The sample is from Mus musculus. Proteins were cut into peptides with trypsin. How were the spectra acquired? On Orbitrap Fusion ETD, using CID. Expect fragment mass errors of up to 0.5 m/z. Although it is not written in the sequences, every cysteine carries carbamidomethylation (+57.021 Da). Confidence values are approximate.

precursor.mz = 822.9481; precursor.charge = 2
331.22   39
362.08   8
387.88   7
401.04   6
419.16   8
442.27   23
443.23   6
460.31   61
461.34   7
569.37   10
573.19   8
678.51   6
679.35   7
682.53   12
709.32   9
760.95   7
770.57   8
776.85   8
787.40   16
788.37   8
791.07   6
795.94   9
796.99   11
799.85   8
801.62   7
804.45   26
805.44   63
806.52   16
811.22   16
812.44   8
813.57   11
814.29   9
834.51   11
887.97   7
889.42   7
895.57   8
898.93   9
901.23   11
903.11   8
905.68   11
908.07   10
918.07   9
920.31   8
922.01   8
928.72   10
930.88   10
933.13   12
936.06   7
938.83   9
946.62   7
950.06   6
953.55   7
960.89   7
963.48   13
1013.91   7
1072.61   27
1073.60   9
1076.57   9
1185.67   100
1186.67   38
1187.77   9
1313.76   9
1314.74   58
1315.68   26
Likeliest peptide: [Carbamyl]-LIDALIENFLEPSK
ID confidence: possible, 40%
Other contenders: another sequence or form (possible, 60%)
Precursor neutral mass: 1643.882 Da
Annotated peaks: 331.22 is y3, 460.31 is y4, 834.51 is y7, 963.48 is y8, 1076.57 is y9, 569.37 is b5, 682.53 is b6, 1072.61 is b9, 1185.67 is b10, 1314.74 is b11, 442.27 is y4-H2O, 946.62 is y8-NH3, 679.35 is y12-H2O++, 814.29 is precursor-H2O++, 461.34 is y4 isotope, 1073.60 is b9 isotope, 1186.67 is b10 isotope, 1315.68 is b11 isotope